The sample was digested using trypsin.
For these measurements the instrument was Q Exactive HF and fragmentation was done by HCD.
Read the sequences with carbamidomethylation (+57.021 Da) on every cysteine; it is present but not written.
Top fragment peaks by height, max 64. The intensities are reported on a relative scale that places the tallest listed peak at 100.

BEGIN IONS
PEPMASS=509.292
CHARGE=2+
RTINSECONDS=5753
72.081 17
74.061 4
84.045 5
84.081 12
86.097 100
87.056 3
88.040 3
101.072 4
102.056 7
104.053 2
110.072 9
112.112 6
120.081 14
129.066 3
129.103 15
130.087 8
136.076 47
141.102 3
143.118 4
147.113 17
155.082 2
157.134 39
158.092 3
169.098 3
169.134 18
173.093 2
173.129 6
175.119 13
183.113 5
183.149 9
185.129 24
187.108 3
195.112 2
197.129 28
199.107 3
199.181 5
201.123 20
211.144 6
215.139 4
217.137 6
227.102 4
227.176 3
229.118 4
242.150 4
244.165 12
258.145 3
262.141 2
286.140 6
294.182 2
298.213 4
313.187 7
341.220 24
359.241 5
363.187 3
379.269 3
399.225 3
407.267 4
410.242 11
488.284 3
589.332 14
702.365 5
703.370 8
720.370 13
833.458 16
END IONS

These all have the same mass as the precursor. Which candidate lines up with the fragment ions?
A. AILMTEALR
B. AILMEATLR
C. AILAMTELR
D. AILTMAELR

A
In terms of matched b and y ions, the counts are 8 for A, 6 for B, 5 for C and 6 for D.

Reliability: 99%
Annotated peaks: 74.061 is T immonium; 84.045 is E-H2O immonium; 86.097 is L/I immonium; 102.056 is E immonium; 104.053 is M immonium; 157.134 is a2; 158.092 is y1-NH3; 175.119 is y1; 185.129 is b2; 298.213 is b3; 359.241 is y3; 488.284 is y4; 589.332 is y5; 702.365 is y6-H2O; 720.370 is y6; 833.458 is y7